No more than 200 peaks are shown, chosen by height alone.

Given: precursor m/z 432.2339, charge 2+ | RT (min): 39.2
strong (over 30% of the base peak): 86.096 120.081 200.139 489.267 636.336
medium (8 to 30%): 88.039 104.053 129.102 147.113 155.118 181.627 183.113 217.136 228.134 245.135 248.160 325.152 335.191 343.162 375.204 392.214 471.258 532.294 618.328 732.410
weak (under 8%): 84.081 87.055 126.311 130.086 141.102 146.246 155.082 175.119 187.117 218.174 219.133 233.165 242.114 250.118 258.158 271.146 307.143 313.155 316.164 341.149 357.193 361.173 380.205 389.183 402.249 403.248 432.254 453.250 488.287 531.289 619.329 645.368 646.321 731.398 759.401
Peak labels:
- 147.113: y1
- 248.160: y2
- 335.191: y3
- 392.214: y4
- 489.267: y5
- 245.135: y5 2+
- 636.336: y6
- 228.134: b2
- 375.204: b3
- 129.102: y1-H2O
- 130.086: y1-NH3
- 471.258: y5-H2O
- 618.328: y6-H2O
- 357.193: b3-H2O
- 87.055: a1
- 200.139: a2
- 155.082: internal PG
- 242.114: internal PGS
- 343.162: internal PGST
- 389.183: internal FPGS
- 84.081: imm(K-NH3)
- 86.096: imm(L/I)
- 120.081: imm(F)
- 619.329: y6-H2O M+1
Matches:
1. NLFPGSTK, almost certain, 99%
PTMs: none; Calculated mass: 862.4549 Da; Mass error: -1.9 ppm; Backbone bonds with an ion: 6 of 7; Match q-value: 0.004; Observed mass: 862.453 Da

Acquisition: Species of origin: Arabidopsis thaliana. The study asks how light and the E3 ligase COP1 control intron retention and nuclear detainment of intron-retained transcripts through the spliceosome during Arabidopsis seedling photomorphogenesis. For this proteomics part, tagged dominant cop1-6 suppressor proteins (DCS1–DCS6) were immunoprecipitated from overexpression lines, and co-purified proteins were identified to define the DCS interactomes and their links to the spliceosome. Sample conditions: genotype: DCS1 overexpression (YFP tag); treatment: immunoprecipitation bait DCS1 (YFP tag). Proteins were cut into peptides with trypsin. Instrument = Orbitrap Fusion; fragmentation = HCD.